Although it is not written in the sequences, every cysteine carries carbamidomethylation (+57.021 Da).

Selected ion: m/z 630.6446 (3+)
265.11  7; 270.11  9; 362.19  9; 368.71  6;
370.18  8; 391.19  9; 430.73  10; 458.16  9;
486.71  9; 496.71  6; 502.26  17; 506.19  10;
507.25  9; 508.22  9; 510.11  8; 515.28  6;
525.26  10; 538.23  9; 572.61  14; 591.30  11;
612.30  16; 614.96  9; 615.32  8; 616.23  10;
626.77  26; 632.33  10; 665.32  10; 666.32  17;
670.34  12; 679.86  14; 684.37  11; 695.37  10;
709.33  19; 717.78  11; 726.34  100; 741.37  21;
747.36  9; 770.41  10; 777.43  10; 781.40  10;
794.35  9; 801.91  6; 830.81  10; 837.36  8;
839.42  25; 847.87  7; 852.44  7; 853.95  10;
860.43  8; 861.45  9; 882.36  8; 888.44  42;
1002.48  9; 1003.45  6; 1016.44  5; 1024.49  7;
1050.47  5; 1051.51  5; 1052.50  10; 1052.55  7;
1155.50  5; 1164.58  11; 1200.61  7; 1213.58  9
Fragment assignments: 612.30 is y5, 726.34 is y6, 839.42 is y7, 1002.48 is y8, 801.91 is y13++, 852.44 is y14++, 515.28 is b5, 741.37 is b7, 888.44 is b8, 1051.51 is b9, 1164.58 is b10, 507.25 is y4-H2O, 709.33 is y6-NH3, 270.11 is b3-H2O, 362.19 is b7-H2O++
Sequences that fit: {"ADTVKPEFYLNSYTNK": 0.99}
Mods: none | Elemental formula: C86H128N20O28 | Intensity explained: 38% | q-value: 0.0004 | Protein: Collagen alpha-3(VI) chain (Col6a3, E9PWQ3) | Residues: 489-504 | Protein's organism: Mus musculus | Neutral mass: 1888.912 Da | Stretches of unproven order: A1-D2, V4-K5, P6-E7, S12-K16

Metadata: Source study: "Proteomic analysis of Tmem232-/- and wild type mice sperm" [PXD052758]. Taxon: Mus musculus. Conditions of this sample: material: sperm from caudal epididymis; time: 8 weeks old; multiplexed genotypes: Tmem232 knockout and wild type. The proteins were cleaved with trypsin. Spectra were acquired on timsTOF Pro. Note that fragments of known charge are reported as if singly charged.